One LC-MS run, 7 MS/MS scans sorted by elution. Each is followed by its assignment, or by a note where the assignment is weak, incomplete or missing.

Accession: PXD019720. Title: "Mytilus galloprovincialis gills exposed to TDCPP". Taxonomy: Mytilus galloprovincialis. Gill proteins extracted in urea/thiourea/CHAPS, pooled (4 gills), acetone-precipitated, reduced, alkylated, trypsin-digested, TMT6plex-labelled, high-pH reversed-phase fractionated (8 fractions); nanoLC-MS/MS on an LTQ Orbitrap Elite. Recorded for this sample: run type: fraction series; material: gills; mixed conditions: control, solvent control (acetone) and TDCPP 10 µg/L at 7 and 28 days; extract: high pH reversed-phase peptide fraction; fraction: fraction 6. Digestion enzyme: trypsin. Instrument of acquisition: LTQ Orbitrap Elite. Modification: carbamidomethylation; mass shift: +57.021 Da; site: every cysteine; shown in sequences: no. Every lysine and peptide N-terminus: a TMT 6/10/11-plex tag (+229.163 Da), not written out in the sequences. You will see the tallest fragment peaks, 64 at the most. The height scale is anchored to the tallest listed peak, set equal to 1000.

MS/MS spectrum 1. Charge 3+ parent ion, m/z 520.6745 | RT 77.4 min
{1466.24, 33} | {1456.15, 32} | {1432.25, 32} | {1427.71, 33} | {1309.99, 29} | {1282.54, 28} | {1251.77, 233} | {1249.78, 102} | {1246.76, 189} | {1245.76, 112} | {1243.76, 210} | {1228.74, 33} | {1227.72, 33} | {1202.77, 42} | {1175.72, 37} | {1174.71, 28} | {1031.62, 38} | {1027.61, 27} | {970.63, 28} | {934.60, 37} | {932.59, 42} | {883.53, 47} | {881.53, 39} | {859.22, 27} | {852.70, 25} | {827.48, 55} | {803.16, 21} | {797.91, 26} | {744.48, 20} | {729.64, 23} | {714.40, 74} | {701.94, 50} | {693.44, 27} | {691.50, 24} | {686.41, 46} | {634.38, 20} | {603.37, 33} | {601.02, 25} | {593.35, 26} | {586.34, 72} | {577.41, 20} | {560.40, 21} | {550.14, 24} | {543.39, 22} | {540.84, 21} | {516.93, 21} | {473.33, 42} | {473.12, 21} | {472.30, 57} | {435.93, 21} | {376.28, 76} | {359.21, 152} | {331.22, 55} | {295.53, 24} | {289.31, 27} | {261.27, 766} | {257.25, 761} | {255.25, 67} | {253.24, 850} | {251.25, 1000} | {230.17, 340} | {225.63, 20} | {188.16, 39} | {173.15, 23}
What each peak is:
whole tag	230.17
a1	331.22
b1	359.21
y1	376.28
b2	472.30
b3	586.34
a4	686.41
b4	714.40
b5	827.48
What it could be:
* EINQLKK | 0.80
* ELNQIKK | 0.05
The I/L forms fit the peaks equally well.

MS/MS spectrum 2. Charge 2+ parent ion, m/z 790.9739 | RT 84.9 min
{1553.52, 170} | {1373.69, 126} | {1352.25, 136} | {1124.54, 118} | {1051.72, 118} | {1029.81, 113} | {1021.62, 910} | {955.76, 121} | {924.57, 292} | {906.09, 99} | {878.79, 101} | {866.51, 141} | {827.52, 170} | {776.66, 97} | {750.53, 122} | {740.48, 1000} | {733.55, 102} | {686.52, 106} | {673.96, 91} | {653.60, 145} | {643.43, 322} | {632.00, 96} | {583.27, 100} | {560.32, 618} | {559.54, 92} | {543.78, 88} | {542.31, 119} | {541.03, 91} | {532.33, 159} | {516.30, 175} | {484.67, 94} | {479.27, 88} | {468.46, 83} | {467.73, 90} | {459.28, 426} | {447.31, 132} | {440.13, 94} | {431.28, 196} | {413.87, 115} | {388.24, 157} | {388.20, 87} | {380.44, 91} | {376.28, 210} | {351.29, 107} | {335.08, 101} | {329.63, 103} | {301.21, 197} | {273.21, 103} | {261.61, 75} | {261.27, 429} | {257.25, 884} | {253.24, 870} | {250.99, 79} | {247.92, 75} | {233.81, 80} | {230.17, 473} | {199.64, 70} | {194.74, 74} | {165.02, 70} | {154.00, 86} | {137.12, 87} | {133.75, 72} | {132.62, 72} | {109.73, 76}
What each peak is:
whole tag	230.17
a1	273.21
b1	301.21
y1	376.28
b2	388.24
a3	431.28
y2	447.31
b3	459.28
a4	532.33
b4-18	542.31
b4	560.32
y4	643.43
y5	740.48
y6	827.52
y7	924.57
y8	1021.62
What it could be:
* ASATPPSPPVAK | 0.99

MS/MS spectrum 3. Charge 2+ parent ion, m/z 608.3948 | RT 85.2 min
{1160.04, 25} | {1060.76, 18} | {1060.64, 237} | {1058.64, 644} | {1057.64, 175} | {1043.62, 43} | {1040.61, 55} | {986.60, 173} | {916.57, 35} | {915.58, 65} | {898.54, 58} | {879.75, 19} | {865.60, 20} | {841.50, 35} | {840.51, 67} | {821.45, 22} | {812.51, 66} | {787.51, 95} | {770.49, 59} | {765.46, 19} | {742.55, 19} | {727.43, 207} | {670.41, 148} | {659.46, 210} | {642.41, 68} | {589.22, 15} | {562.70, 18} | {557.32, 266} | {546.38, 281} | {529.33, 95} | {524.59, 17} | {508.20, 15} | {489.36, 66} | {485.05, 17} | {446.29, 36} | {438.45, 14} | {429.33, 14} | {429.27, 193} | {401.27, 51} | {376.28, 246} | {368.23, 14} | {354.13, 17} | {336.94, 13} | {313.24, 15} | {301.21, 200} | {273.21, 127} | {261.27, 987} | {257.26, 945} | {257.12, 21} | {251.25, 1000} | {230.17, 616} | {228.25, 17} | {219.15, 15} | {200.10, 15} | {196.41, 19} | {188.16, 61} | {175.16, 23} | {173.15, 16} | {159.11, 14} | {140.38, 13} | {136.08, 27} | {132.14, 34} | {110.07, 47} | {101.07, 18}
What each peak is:
immonium Q	101.07
whole tag	230.17
a1	273.21
b1	301.21
y1	376.28
a2	401.27
b2	429.27
y2	489.36
a3	529.33
y3	546.38
b3	557.32
a4	642.41
y4	659.46
b4	670.41
b5	727.43
y5-17	770.49
b6	840.51
y6	915.58
What it could be:
* AQQLGIK | 0.99

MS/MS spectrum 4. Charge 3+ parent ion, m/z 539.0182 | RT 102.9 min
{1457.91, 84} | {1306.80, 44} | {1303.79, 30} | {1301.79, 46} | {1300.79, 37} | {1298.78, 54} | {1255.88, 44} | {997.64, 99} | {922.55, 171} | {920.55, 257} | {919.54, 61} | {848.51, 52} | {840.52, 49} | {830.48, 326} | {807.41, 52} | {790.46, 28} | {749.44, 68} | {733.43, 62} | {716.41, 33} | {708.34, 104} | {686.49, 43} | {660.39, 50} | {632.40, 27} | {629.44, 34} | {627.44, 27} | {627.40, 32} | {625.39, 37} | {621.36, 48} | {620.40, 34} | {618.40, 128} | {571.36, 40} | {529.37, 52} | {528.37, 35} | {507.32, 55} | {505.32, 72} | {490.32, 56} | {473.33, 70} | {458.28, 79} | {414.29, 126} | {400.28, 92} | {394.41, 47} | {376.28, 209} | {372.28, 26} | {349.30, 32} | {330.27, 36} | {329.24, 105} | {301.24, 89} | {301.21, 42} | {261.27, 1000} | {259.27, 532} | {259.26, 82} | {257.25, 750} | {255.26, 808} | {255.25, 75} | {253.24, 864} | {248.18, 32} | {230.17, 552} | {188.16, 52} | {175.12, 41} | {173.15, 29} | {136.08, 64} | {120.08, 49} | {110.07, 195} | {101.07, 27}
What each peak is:
whole tag	230.17
a1	301.24
b1	329.24
y1	376.28
b5-18(2+)	490.32
y2	505.32
y3	618.40
b2	686.49
y4	733.43
y5	830.48
b5	997.64
What it could be:
* VKVPDIEK | 0.90

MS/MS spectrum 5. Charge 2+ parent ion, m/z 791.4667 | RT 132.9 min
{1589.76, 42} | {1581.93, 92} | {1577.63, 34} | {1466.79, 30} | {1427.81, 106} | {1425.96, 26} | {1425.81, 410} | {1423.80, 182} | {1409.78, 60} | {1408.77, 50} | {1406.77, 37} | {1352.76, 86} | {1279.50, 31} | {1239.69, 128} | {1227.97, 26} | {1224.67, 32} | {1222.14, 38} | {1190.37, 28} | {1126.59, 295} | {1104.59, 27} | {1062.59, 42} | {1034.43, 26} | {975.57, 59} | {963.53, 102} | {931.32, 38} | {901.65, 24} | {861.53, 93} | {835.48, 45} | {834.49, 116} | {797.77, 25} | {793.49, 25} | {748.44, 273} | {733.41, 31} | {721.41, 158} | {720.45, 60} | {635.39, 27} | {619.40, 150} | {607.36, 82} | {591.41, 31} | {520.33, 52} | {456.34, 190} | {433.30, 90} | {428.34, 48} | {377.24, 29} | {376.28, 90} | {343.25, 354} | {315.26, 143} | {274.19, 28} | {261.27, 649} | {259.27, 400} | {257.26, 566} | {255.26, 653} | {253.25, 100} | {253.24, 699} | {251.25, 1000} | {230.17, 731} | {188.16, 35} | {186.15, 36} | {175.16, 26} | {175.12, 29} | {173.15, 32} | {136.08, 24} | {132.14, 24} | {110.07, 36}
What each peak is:
immonium Y	136.08
whole tag	230.17
a1	315.26
b1	343.25
y1	376.28
a2	428.34
y2	433.30
b2	456.34
y3	520.33
a3	591.41
y4	607.36
b3	619.40
a4	720.45
y5	721.41
b4	748.44
y6	834.49
b5	861.53
y7	963.53
b6	975.57
y8	1126.59
y9	1239.69
p	1581.93
What it could be:
* LIYELNSSGK | 0.99

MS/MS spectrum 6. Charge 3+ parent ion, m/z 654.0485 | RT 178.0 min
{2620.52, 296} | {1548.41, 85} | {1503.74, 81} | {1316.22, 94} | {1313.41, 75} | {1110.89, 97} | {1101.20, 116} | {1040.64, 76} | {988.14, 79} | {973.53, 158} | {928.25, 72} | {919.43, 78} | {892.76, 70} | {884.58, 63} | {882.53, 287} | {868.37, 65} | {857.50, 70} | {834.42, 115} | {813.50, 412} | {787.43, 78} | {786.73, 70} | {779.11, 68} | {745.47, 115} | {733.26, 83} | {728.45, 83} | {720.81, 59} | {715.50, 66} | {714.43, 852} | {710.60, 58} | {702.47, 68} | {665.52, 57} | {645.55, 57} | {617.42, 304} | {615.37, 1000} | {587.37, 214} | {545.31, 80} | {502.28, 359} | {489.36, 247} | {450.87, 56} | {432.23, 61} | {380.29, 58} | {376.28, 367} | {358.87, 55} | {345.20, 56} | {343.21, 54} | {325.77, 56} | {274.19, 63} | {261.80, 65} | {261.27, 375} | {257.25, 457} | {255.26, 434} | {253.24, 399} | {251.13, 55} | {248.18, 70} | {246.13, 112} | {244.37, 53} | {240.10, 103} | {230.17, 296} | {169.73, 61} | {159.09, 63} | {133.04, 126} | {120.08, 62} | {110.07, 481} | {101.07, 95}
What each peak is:
immonium Q	101.07
immonium C(cam)	133.04
whole tag	230.17
y1	376.28
y2	489.36
b3	502.28
a4	587.37
b4	615.37
y3	617.42
b5	714.43
y4-17	728.45
y4	745.47
b6	813.50
y5-17	857.50
b7	973.53
What it could be:
* ASNLVVCIEQQLK | 0.99

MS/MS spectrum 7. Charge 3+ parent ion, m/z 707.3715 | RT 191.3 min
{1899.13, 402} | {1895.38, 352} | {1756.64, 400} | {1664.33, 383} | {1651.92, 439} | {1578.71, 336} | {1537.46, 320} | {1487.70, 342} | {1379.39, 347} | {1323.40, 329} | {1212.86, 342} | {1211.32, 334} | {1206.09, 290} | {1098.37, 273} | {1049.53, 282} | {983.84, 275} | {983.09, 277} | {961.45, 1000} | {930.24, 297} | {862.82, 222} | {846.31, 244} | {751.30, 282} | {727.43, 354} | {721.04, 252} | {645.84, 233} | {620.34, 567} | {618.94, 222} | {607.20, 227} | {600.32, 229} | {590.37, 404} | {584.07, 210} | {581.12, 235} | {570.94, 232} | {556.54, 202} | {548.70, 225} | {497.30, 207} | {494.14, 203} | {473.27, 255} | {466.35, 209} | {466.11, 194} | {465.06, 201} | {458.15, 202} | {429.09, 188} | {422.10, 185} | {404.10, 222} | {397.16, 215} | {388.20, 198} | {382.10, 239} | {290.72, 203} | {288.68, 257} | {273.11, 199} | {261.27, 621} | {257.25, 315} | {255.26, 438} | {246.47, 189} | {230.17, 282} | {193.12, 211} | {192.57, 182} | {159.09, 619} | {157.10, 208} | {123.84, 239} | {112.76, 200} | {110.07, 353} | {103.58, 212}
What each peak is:
immonium H	110.07
immonium W	159.09
whole tag	230.17
b2	473.27
y3	590.37
b3	620.34
y4	727.43
b6	961.45
What it could be:
* WGFPEDVWFHVDK | 0.90